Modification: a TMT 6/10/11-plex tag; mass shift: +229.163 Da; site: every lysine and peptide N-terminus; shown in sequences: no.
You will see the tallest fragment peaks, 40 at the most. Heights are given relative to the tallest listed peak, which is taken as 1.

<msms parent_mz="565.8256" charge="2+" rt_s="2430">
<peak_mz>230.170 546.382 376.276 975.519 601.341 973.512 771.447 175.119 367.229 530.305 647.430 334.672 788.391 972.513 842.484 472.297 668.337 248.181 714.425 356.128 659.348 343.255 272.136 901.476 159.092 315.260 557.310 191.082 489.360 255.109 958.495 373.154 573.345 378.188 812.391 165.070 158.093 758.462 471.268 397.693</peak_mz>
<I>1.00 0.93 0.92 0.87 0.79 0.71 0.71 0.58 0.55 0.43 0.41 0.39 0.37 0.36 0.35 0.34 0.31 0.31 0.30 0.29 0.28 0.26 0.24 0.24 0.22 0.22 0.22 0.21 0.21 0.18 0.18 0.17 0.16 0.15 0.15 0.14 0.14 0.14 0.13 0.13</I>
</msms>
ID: LEELGANR (0.90)
Theoretical neutral mass: 1129.6294 Da
Error: +6.4 ppm
Matched intensity: 43%
Cleavages seen: 7 of 7
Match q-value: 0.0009
Precursor neutral mass: 1129.637 Da
Residues whose order the peaks leave open: none
Marked peaks: 175.119 (y(1)) | 530.305 (y(5)) | 659.348 (y(6)) | 788.391 (y(7)) | 343.255 (b(1)) | 472.297 (b(2)) | 601.341 (b(3)) | 714.425 (b(4)) | 771.447 (b(5)) | 842.484 (b(6)) | 158.093 (y(1)-NH3) | 272.136 (y(2)-NH3) | 315.260 (a(1)) | 573.345 (a(3)) | 557.310 (p-NH3++) | 230.170 (whole tag)

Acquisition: Material from Drosophila melanogaster was analysed. The sample: run type: fraction series; strain: w1118; material: thorax (skeletal muscle), male; mixed conditions: age 1 week and 8 weeks; fraction: 13. Peptides were generated by digestion with trypsin. Data were collected with HCD fragmentation on Orbitrap Fusion.